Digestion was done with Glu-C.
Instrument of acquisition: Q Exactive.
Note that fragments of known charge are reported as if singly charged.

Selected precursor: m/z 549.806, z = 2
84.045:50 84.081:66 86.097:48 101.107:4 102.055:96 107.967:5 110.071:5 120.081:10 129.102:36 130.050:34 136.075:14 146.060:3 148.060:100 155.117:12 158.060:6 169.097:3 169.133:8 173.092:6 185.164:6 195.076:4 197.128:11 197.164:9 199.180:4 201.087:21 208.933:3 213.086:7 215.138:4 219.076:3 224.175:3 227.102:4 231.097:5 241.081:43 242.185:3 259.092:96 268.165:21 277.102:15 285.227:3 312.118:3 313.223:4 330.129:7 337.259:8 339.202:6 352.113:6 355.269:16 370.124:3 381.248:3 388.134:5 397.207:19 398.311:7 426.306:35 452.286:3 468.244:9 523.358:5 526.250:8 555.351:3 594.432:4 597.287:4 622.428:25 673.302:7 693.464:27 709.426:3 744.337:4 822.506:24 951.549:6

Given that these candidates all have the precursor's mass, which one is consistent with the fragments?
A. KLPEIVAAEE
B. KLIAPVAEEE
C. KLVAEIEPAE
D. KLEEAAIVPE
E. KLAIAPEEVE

KLIAPVAEEE, listed as B.

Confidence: high, 99%
Peak identities: 148.060 -> y1, 102.055 -> immonium E, 259.092 -> y2-H2O, 84.081 -> immonium K-NH3, 84.045 -> immonium E-H2O, 86.097 -> immonium L/I, 426.306 -> b4, 130.050 -> y1-H2O, 693.464 -> b7, 622.428 -> b6, 822.506 -> b8, 268.165 -> int. APV, 201.087 -> int. AE, 397.207 -> int. PVAE, 355.269 -> b3, 277.102 -> y2, 197.128 -> int. PV, 337.259 -> b3-H2O, 526.250 -> int. PVAEE, 169.133 -> int. PV-CO, 673.302 -> y6, 330.129 -> int. AEE, 398.311 -> a4, 951.549 -> b9, 339.202 -> int. APVA, 173.092 -> int. AE-CO, 523.358 -> b5, 388.134 -> y3-H2O, 594.432 -> a6, 101.107 -> a1, 744.337 -> y7, 381.248 -> int. IAPV, 169.097 -> int. AP, 242.185 -> b2, 224.175 -> b2-H2O, 312.118 -> int. AEE-H2O